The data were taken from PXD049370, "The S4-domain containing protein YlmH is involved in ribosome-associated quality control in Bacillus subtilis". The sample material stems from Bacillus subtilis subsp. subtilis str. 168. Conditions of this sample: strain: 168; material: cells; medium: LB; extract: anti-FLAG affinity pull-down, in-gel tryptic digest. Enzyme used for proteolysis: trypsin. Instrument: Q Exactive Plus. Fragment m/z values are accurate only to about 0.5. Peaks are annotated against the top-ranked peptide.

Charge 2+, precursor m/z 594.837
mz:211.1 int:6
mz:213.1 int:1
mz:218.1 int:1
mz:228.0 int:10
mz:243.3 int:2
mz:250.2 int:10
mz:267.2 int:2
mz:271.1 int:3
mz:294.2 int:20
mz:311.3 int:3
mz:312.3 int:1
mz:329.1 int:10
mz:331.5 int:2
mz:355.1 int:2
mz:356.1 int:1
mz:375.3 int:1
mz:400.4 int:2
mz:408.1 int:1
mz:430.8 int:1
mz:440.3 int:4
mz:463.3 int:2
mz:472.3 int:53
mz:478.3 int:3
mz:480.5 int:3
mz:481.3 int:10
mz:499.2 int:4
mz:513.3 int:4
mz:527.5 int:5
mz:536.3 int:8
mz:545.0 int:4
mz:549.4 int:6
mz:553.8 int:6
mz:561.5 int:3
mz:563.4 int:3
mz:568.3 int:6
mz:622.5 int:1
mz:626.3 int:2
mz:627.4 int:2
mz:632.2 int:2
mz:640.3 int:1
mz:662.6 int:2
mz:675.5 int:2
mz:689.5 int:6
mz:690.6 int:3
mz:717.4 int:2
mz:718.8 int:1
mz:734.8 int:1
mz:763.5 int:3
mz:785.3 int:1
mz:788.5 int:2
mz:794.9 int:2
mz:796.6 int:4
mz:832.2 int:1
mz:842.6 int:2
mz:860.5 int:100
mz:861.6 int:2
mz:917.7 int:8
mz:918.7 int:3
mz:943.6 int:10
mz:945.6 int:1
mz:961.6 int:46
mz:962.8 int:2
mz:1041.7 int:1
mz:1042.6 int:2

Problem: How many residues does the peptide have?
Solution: Residues: 11.

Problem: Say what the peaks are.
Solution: {"b2-NH3+": 211.1, "b2+": 228.0, "b3-H2O+": 311.3, "b3+": 329.1, "y9-H2O++": 472.3, "y4+": 478.3, "y9++": 481.3, "b5+": 527.5, "y10-H2O++": 536.3, "y5+": 549.4, "y7+": 763.5, "y8+": 860.5, "y8+ 13C": 861.6, "y9-H2O+ or a9+": 943.6, "y9+": 961.6, "y9+ 13C": 962.8}

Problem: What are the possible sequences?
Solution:
1. VQTPTLAM[+15.9949]IAK, probability 99%

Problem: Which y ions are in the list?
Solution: y4, y5, y7, y8 and y9.

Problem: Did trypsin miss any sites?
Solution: Zero.

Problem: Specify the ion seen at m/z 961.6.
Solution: The ion y9+ gives the peak at m/z 961.6; it corresponds to the last 9 residues (TPTLAMIAK), charge 1+.

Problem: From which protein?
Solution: DNA topoisomerase 3 (topB, P96583), residues 191 to 201.